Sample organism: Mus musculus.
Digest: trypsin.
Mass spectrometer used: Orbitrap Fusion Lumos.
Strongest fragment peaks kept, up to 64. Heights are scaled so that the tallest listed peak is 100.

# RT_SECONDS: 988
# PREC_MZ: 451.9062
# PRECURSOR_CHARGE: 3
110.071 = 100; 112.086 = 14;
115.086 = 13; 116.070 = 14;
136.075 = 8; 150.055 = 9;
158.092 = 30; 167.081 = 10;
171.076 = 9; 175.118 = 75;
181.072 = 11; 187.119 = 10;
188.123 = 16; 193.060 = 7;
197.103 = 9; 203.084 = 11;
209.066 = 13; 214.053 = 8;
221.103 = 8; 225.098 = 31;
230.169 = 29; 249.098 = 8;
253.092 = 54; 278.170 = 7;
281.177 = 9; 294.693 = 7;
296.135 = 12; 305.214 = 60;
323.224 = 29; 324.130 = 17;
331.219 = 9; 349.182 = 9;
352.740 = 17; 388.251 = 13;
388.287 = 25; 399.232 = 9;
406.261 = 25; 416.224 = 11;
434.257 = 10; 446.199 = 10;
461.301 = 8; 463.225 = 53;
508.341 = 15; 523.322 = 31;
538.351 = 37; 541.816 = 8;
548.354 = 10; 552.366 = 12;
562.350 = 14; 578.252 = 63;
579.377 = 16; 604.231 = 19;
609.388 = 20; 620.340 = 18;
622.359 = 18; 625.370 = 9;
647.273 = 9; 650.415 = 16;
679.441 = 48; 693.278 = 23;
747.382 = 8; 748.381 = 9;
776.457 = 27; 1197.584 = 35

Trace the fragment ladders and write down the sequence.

The precursor, m/z 451.9062 with charge state 3+, has neutral mass 1352.697 Da.

y ladder, read from the C-terminal end, beginning with water plus a proton (19.018):
y1 175.118: +156.100 = R
y3 349.182: +174.064 = perhaps S + S
y4 463.225: +114.043 = N
y5 578.252: +115.027 = D
y6 693.278: +115.026 = perhaps D
The whole peptide (MH+) lies 660.43 above the last y ion, matching a stretch of undetermined residues

Beginning at a proton (1.007), read the b ions from the N-terminus:
b1 406.261: +405.254 = T with the terminal +304.21
b? 776.457: +370.196 = a stretch of undetermined residues

The complement of y 693.278 lies 255.17 from b 406.261: possibly R + V

Reading, N- to C-terminus: (tmtpro)-T{255.17}{115.026}DN{174.064}R (unresolved stretches are given as masses).

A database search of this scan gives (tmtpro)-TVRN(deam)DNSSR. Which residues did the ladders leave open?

Gap 255.17 -> VR (255.170)
Gap 115.026 -> N(deam) (115.027)
Gap 174.064 -> SS (174.064)
Calculated mass 1352.697 Da; observed 1352.697 Da.

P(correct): 99%
Fragment assignments:
imm. R-NH3 112.086
y1-NH3 158.092
y1 175.118
cleaved tag 305.214
b3++ 331.219
y3 349.182
b1 406.261
y4-NH3 446.199
y4 463.225
y5 578.252
y6 693.278
b4 776.457